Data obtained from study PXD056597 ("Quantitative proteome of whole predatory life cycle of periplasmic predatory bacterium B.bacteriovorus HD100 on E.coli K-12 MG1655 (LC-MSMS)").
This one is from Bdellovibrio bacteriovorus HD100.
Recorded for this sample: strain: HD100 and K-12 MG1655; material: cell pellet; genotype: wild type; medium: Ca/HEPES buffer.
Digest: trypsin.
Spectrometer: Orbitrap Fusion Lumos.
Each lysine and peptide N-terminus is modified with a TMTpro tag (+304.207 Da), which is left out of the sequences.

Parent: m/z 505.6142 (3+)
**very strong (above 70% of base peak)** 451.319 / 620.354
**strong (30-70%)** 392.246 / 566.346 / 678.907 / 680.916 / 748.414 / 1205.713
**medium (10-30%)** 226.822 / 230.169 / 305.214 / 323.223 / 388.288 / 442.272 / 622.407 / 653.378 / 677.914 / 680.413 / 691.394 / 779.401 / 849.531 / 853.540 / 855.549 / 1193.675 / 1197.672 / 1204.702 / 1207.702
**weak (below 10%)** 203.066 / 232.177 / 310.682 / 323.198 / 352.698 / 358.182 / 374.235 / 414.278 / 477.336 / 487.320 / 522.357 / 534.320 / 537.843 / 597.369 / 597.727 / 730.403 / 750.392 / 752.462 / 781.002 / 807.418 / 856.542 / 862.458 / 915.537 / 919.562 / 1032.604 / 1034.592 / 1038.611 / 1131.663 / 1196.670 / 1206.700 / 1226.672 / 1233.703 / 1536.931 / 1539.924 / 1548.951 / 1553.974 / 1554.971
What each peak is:
  451.319 y1
  566.346 y2
  653.378 y3
  392.246 b1
  620.354 b3
  691.394 b4
  748.414 b5
  862.458 b6
  750.392 y4-NH3
  807.418 y5-NH3
  487.320 b2-H2O
  730.403 b5-H2O
  477.336 a2
  305.214 tag ion
Leading candidate: SIDAGNSDK 99%
Modifications: only the fixed ones; Chemical formula: C51[13C]14H109N13[15N]4O23; Calculated mass: 1513.8233 Da; Precursor mass error: -1.7 ppm; Matched intensity: 41%; Backbone bonds with an ion: 7 of 8; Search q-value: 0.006; Organism: Bdellovibrio bacteriovorus; Precursor neutral mass: 1513.821 Da; Order taken from the database: I2-D3